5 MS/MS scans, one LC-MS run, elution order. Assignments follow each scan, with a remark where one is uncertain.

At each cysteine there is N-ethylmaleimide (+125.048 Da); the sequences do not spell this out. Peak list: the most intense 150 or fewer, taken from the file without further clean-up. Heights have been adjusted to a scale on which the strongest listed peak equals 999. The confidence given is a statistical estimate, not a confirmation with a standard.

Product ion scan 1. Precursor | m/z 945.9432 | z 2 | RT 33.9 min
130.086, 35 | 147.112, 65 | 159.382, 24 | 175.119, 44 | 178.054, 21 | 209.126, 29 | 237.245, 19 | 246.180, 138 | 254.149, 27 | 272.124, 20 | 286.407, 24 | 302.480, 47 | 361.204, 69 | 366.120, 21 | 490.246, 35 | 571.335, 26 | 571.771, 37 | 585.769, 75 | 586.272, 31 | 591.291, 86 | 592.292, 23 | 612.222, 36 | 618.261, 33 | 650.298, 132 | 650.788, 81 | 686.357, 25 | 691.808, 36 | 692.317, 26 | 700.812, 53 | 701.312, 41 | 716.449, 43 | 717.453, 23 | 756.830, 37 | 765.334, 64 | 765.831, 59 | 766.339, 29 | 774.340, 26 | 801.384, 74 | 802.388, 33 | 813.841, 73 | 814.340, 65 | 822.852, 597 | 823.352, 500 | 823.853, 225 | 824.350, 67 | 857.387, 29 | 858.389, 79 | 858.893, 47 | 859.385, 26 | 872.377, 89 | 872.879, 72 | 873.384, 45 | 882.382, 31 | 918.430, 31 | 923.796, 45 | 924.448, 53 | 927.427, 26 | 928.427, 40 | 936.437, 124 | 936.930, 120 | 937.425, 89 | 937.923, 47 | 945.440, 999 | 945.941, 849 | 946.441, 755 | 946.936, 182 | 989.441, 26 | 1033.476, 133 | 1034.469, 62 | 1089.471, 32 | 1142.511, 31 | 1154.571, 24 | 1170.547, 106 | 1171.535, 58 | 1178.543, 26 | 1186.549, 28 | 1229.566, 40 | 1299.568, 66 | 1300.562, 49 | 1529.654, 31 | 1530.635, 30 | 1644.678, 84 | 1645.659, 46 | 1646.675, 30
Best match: LGLMRDDTMHETEDVK picked at isotope +1
ID confidence: 99%
Elemental formula: C77H128N22O29S2
Taxon: Rattus norvegicus
Ion assignments: 130.086 y1-NH3, 147.112 y1, 246.180 y2, 361.204 y3, 490.246 y4, 571.335 b5, 585.769 b10^2, 586.272 b10^2 M+1, 591.291 y5, 592.292 y5 M+1, 650.298 b11^2, 686.357 b6, 691.808 b12-H2O^2, 700.812 b12^2, 701.312 b12^2 M+1, 756.830 b13-NH3^2, 765.334 b13^2, 765.831 b13^2 M+1, 766.339 b13^2 M+2, 801.384 b7, 802.388 b7 M+1, 813.841 b14-H2O^2, 814.340 b14-H2O^2 M+1, 822.852 b14^2, 823.352 b14^2 M+1, 823.853 b14^2 M+2, 824.350 b14^2 M+3, 857.387 y7, 858.389 y7 M+1, 859.385 y7 M+2, 872.377 b15^2, 872.879 b15^2 M+1, 873.384 b15^2 M+2, 936.437 parent-H2O^2, 1033.476 b9, 1089.471 y9, 1170.547 b10, 1299.568 b11, 1300.562 b11 M+1, 1529.654 b13, 1644.678 b14

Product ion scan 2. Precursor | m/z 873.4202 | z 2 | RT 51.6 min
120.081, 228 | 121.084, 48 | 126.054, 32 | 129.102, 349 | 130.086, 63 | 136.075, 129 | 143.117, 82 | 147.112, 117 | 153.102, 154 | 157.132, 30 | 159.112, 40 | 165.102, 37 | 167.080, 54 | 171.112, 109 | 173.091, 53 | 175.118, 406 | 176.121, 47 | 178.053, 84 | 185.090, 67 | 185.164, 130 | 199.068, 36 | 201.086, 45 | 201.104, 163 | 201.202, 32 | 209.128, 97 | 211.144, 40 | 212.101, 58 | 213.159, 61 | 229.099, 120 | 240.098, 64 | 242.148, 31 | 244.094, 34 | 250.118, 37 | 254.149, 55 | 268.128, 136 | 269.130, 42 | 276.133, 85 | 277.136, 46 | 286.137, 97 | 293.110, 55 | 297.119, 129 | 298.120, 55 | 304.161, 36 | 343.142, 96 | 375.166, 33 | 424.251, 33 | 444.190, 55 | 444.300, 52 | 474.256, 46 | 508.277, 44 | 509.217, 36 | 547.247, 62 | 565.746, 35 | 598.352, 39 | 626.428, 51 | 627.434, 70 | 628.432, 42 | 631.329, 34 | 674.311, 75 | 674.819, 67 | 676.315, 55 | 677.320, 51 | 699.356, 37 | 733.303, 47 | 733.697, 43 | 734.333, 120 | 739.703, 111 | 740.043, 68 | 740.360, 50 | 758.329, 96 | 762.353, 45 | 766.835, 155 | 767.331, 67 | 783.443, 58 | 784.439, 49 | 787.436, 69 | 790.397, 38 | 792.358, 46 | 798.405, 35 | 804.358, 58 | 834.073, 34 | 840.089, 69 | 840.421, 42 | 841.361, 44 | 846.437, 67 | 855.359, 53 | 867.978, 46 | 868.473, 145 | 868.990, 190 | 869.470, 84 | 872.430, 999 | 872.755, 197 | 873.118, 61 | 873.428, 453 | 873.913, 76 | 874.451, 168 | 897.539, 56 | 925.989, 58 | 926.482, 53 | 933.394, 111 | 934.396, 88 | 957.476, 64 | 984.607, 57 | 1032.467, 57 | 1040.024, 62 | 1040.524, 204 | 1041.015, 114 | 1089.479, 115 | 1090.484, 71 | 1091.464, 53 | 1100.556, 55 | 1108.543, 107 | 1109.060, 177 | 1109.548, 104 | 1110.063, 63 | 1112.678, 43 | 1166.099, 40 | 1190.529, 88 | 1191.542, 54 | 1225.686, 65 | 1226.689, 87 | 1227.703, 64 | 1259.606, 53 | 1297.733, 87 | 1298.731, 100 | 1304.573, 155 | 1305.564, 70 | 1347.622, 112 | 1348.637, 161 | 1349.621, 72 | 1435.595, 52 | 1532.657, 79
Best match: VLPMNTGVEAGETACK picked at isotope +1
ID confidence: 99%
Elemental formula: C73H121N19O26S2
Taxon: Rattus norvegicus
Ion assignments: 129.102 y1-H2O, 130.086 y1-NH3, 147.112 y1, 185.164 a2, 213.159 b2, 375.166 y2, 547.247 y4, 733.303 y6, 758.329 y14-NH3^2, 766.835 y14^2, 767.331 y14^2 M+1, 804.358 y7, 933.394 y8, 934.396 y8 M+1, 1032.467 y9, 1089.479 y10, 1090.484 y10 M+1, 1190.529 y11, 1191.542 y11 M+1, 1304.573 y12, 1435.595 y13, 1532.657 y14

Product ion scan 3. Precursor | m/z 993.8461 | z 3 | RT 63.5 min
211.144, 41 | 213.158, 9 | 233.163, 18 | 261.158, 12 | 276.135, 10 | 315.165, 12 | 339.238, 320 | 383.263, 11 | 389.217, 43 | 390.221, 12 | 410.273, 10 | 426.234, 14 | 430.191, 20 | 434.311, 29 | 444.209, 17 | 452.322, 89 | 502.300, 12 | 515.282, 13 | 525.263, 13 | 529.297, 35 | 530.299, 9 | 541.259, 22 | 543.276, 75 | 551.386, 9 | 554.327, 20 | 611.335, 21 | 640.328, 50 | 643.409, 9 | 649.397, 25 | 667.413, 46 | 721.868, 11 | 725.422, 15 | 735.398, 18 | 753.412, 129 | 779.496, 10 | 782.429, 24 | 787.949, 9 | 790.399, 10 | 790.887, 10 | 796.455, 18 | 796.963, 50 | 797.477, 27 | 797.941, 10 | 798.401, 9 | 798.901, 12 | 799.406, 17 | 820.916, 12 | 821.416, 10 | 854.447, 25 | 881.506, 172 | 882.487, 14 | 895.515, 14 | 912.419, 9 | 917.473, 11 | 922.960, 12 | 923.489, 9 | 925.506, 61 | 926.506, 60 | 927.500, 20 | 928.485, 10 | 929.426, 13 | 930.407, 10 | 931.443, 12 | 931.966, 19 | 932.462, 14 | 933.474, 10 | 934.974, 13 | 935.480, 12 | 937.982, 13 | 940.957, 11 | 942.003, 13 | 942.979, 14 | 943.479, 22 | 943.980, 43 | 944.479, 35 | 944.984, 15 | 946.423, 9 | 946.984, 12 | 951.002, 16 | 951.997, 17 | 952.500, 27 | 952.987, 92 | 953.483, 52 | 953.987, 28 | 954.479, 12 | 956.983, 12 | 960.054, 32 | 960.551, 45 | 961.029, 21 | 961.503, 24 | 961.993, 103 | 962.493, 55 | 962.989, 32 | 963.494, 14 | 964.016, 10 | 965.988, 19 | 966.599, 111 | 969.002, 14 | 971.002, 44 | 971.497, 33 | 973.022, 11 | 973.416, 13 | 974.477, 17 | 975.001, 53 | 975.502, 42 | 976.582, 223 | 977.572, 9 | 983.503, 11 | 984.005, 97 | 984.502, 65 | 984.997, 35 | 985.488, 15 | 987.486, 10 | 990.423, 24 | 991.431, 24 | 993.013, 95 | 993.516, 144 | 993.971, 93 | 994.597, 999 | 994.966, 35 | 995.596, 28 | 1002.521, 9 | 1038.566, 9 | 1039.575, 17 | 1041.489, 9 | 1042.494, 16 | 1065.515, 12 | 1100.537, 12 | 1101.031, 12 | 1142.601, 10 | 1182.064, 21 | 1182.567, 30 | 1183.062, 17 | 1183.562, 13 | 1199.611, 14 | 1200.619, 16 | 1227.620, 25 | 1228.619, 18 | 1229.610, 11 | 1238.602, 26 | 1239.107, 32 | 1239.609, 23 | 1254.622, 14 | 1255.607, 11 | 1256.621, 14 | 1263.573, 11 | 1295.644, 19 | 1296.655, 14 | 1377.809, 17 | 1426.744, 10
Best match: IFQILYANEGESKKEPEFPVEPVGEK picked at isotope +2
ID confidence: 80%
Ion assignments: 233.163 a2, 261.158 b2, 315.165 y3-H2O, 389.217 b3, 390.221 b3 M+1, 502.300 b4, 529.297 y5, 530.299 y5 M+1, 640.328 y6-H2O, 854.447 y8, 934.974 y17-NH3^2, 935.480 y17-NH3^2 M+1, 943.479 y17^2, 943.980 y17^2 M+1, 944.479 y17^2 M+2, 944.984 y17^2 M+3, 983.503 y9-H2O, 984.502 y9-H2O M+1, 987.486 parent-NH3^3, 1100.537 y20^2, 1101.031 y20^2 M+1, 1182.064 y21^2, 1182.567 y21^2 M+1, 1183.062 y21^2 M+2, 1183.562 y21^2 M+3, 1227.620 y11, 1228.619 y11 M+1, 1238.602 y22^2, 1239.107 y22^2 M+1, 1239.609 y22^2 M+2

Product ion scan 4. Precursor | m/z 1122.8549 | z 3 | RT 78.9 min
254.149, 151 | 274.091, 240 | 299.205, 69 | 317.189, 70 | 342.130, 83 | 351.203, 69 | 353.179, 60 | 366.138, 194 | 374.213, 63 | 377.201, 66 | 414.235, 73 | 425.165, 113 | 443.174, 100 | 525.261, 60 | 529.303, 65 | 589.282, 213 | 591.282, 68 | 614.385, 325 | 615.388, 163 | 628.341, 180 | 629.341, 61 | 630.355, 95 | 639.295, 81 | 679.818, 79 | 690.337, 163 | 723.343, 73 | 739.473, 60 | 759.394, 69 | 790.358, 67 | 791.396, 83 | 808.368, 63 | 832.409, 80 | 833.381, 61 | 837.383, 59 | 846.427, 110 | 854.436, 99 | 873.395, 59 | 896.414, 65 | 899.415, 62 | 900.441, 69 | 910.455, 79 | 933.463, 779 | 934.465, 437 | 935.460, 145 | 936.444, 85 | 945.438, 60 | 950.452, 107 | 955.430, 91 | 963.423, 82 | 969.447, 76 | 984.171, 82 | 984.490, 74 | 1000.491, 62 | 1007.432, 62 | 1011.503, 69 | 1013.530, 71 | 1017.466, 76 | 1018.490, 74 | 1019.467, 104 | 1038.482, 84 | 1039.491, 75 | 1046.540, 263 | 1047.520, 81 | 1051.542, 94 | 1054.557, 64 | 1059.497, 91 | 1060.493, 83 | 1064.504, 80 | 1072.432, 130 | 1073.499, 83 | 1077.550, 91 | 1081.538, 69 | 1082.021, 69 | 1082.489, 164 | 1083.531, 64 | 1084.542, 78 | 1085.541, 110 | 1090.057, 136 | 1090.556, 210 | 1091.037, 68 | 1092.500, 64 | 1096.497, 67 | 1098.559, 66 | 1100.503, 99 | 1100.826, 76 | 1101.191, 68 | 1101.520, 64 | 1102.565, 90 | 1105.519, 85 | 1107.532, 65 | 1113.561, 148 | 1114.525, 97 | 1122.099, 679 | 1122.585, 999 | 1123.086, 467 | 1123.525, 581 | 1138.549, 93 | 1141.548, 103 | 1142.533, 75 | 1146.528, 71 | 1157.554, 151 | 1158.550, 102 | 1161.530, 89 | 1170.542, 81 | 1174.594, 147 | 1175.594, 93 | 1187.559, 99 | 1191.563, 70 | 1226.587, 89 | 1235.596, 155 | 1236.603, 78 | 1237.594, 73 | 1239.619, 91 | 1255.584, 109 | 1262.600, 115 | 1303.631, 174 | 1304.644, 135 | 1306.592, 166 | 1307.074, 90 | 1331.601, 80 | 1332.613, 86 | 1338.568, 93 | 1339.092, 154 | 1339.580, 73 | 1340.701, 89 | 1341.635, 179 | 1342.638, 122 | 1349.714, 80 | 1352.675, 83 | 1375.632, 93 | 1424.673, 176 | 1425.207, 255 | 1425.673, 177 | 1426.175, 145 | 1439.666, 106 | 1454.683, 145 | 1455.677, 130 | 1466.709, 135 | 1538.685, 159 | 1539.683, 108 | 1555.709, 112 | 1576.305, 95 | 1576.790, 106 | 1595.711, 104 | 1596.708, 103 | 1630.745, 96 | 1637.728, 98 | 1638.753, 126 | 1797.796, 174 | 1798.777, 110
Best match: AKVDEFPLCGHM(+15.99)VSDEYEQLSSEALEAAR picked at isotope +1
ID confidence: 90%
Elemental formula: C144H221N37O52S2
Ion assignments: 299.205 b3, 317.189 y3, 414.235 b4, 525.261 b5-H2O, 630.355 y6, 690.337 b6, 759.394 y7, 846.427 y8, 899.415 y16^2, 933.463 y9, 934.465 y9 M+1, 1046.540 y10, 1082.489 y19-NH3^2, 1157.554 y11-NH3, 1158.550 y11-NH3 M+1, 1174.594 y11, 1175.594 y11 M+1, 1303.631 y12, 1304.644 y12 M+1, 1306.592 y23-CH4SO^2, 1338.568 y23^2, 1466.709 y13, 1595.711 y14, 1596.708 y14 M+1, 1637.728 b14-H2O, 1638.753 b14-NH3, 1797.796 y16

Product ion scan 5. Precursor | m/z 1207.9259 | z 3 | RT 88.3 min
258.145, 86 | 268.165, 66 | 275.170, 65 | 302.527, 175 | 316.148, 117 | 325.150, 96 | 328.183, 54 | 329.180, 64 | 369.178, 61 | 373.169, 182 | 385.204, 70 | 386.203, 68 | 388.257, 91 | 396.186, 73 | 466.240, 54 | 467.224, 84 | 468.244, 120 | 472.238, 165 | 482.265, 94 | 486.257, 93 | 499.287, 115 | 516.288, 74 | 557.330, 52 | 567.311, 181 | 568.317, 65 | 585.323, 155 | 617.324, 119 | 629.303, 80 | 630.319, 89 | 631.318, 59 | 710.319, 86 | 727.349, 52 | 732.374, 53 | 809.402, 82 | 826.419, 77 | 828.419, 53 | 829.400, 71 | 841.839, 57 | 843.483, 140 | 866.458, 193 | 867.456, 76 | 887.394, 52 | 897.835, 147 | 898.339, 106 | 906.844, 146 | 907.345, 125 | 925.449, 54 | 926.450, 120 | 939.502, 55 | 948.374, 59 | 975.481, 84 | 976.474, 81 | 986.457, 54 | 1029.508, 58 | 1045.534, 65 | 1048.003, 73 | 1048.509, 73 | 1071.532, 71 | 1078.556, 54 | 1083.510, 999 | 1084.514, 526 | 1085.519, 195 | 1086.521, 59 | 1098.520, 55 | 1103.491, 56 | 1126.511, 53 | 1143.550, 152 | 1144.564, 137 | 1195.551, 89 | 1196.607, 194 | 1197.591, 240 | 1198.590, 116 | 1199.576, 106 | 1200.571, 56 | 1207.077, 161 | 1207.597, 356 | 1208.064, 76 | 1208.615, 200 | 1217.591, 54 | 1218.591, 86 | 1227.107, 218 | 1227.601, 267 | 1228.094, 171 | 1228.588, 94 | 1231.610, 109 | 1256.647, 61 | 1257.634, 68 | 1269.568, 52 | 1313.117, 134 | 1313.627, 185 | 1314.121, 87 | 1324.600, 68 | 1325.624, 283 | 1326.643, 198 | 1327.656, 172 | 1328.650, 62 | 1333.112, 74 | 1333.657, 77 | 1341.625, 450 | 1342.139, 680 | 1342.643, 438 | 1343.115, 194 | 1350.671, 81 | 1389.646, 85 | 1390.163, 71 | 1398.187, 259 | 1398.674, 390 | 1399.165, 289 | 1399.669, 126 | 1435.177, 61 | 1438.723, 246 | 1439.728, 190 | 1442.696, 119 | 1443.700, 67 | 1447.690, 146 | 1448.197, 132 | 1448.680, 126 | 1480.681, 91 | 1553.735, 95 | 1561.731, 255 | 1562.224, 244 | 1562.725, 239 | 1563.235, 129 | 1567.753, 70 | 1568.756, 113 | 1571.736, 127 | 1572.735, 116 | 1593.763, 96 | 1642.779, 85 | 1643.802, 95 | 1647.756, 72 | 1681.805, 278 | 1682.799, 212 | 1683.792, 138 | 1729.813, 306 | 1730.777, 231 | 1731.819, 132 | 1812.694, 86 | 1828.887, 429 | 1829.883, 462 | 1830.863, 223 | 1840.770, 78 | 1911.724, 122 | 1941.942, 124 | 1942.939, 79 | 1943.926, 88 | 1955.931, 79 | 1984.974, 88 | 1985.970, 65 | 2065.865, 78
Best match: GITNLCVIGGDGSLTGADTFRSEWSDLLNDLQK picked at isotope +1
ID confidence: 90%
Elemental formula: C156H246N42O55S
Taxon: Rattus norvegicus
Ion assignments: 258.145 y2-NH3, 275.170 y2, 316.148 internal-SDL, 329.180 internal-ITN, 369.178 b4-NH3, 373.169 internal-DGSL, 388.257 y3, 482.265 b5-NH3, 486.257 y4-NH3, 499.287 b5, 617.324 y5, 710.319 b6-NH3, 727.349 b6, 809.402 b7-NH3, 826.419 b7, 843.483 y7, 926.450 y15^2, 939.502 b8, 975.481 y16-NH3^2, 1045.534 y9, 1048.003 y18^2, 1048.509 y18^2 M+1, 1098.520 y19^2, 1195.551 b23^2, 1218.591 y22-NH3^2, 1227.107 y22^2, 1227.601 y22^2 M+1, 1228.094 y22^2 M+2, 1228.588 y22^2 M+3, 1231.610 y10, 1313.117 y24^2, 1313.627 y24^2 M+1, 1314.121 y24^2 M+2, 1333.112 y25-NH3^2, 1341.625 y25^2, 1389.646 b26^2, 1398.187 y26^2, 1438.723 y27-H2O^2, 1447.690 y12, 1561.731 y28^2, 1562.224 y28^2 M+1, 1562.725 y28^2 M+2, 1563.235 y28^2 M+3

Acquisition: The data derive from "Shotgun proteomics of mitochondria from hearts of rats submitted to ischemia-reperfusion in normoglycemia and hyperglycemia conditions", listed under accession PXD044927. Sample source (organism): Rattus norvegicus. Sample conditions: material: cardiac mitochondria; treatment: ex vivo ischemia-reperfusion; medium: hyperglycemic Krebs-Henseleit buffer. The peptides result from digestion with trypsin. Measurements were performed with Q Exactive HF as the instrument.